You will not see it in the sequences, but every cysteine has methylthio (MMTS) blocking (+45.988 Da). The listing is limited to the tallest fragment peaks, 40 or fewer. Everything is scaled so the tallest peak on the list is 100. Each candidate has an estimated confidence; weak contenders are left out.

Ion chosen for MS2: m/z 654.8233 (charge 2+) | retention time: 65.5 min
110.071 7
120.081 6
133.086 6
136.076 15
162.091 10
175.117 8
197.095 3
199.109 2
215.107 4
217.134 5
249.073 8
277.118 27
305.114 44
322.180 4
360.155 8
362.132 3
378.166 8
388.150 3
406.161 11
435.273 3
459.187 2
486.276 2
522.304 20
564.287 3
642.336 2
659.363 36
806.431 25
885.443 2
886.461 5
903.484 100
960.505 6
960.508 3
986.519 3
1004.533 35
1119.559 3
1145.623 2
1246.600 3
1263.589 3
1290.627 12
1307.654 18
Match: [Delta:H(2)C(2)]-YDTPFHSLFR 90%
Monoisotopic mass: 1307.6299 Da
Intensity explained: 79%
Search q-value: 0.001
Order not shown by the fragments: L8-F9
Marked peaks: Imm-H at 110.071; Imm-F at 120.081; Imm-Y at 136.076; a_1 at 162.091; y_1 at 175.117; internal TP at 199.109; a_2 at 277.118; b_2 at 305.114; a_3 at 378.166; b_3-H2O at 388.150; b_3 at 406.161; y_3 at 435.273; y_4 at 522.304; y_5-NH3 at 642.336; y_5 at 659.363; y_6 at 806.431; y_7-NH3 at 886.461; y_7 at 903.484; y_8-H2O at 986.519; y_8 at 1004.533; y_9 at 1119.559

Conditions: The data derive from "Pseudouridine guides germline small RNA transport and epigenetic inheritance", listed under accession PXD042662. Organism(s): Arabidopsis thaliana. Sample details: extract: anti-GFP immunoprecipitation. Enzyme: trypsin. Note that the instrument was Orbitrap Exploris 480.